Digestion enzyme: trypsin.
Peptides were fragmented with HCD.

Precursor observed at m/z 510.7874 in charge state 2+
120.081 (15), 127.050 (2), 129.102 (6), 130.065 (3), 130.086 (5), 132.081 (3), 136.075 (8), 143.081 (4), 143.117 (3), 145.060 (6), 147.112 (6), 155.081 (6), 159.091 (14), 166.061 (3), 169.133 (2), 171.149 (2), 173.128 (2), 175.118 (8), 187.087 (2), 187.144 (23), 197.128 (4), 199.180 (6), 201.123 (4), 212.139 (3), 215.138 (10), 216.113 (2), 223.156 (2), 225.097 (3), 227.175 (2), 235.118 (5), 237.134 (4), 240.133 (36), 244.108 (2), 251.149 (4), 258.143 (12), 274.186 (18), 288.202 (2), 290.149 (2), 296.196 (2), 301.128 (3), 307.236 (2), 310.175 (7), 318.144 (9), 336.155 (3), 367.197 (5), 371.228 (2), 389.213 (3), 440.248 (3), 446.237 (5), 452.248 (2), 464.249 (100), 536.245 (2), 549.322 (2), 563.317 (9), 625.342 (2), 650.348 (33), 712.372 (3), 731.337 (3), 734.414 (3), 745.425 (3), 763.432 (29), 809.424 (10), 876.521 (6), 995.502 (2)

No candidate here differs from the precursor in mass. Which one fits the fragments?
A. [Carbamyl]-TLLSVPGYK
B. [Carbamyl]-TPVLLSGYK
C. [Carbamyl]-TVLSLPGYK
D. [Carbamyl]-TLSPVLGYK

Answer: A

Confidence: 99%
Fragment matches: 129.102 = y1-18, 130.086 = y1-17, 136.075 = imm Y, 145.060 = b1, 147.112 = y1, 155.081 = int. PG, 169.133 = int. VP-28, 173.128 = int. LS-28, 197.128 = int. VP, 199.180 = int. LL-28, 201.123 = int. LS, 227.175 = int. LL, 240.133 = b2-18, 258.143 = b2, 310.175 = y2, 318.144 = int. PGY, 367.197 = y3, 371.228 = b3, 440.248 = b4-18, 446.237 = y4-18, 464.249 = y4, 563.317 = y5, 650.348 = y6, 745.425 = y7-18, 763.432 = y7, 876.521 = y8